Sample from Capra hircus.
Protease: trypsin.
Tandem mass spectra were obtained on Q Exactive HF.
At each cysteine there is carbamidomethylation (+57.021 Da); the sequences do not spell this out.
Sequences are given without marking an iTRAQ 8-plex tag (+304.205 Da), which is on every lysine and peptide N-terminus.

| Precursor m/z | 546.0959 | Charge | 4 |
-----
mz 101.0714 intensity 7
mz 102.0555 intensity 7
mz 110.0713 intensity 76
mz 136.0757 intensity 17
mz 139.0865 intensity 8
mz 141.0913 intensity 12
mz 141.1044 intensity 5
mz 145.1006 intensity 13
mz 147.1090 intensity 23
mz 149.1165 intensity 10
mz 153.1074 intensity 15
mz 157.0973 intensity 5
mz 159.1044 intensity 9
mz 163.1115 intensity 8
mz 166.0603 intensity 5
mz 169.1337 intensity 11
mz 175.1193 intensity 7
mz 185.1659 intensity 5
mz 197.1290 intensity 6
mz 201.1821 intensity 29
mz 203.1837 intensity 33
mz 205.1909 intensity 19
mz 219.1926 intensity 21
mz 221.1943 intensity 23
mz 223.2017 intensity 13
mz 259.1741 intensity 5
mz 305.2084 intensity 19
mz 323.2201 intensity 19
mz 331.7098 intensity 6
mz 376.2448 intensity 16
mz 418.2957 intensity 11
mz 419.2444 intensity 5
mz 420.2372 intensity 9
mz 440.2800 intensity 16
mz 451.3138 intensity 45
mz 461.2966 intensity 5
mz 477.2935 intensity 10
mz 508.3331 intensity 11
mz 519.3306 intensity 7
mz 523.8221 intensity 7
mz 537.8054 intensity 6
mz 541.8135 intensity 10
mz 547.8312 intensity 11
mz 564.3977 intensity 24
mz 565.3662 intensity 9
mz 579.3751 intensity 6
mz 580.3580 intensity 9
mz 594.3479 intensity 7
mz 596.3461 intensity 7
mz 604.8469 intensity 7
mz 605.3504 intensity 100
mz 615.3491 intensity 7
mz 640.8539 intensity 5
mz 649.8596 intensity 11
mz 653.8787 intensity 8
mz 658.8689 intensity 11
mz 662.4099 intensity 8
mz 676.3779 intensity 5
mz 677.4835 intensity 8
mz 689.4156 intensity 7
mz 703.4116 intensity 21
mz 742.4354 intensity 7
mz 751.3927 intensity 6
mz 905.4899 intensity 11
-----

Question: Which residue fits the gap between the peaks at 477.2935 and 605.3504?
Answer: Difference 128.0569, in line with glutamine (Q) (residue mass 128.0586).

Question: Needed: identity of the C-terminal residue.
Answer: Lysine (K)

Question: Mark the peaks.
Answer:
- y1 +K, 451.3138
- y2 +L, 564.3977
- y3 +I, 677.4835
- b1 +A, 376.2448
- b2 +T, 477.2935
- b3 +Q, 605.3504
- b4^2+ +K, 519.3306
- b7^2+ +GDP, 653.8787
- b8^2+ +V, 703.4116
- b6-H2O^2+, 596.3461
- internal-TQK, 662.4099
- immonium Q, 101.0714
- intact tag, 305.2084

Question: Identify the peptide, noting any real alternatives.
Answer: ATQKGDPVVILK (0.99)